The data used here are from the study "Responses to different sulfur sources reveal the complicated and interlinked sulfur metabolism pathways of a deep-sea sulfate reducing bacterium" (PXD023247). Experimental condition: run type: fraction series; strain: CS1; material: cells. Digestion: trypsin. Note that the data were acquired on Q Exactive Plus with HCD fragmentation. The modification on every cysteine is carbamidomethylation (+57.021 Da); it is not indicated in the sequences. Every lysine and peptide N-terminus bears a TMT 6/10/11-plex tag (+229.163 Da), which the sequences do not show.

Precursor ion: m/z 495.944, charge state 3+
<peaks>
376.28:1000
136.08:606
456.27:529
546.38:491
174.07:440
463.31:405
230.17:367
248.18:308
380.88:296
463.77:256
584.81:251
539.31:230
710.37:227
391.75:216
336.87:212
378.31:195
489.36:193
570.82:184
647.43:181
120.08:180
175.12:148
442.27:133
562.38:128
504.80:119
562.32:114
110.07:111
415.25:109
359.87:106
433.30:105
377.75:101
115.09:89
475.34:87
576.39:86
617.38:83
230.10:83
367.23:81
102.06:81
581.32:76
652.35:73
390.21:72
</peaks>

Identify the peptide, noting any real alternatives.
{"NAFSQM(+15.99)SVK": "99%"}

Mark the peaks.
376.28 is y1 | 230.17 is intact tag | 120.08 is F immonium | 562.38 is y3 | 562.32 is b3 | 415.25 is b2 | 475.34 is y2

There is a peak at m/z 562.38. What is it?
The m/z 562.38 peak is y3, meaning the last 3 residues (SVK), charge 1+.

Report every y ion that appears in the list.
y1, y2 and y3.